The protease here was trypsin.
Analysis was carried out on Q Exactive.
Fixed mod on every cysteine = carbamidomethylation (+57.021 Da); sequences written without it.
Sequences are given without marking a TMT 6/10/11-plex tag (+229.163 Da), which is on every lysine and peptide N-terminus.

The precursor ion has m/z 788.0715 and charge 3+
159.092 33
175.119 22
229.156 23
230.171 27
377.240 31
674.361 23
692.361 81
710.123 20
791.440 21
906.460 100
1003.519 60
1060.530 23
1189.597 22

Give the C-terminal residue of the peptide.
Arginine, written R.

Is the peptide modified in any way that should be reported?
None to report.

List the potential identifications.
FWEVDPGIWDTINNTGLR
Estimated confidence: confident

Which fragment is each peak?
ion	m/z
immonium W	159.092
y1	175.119
cleaved tag	230.171
b1	377.240
y6	674.361
b3	692.361
b4	791.440
b5	906.460
b6	1003.519
b7	1060.530
y10	1189.597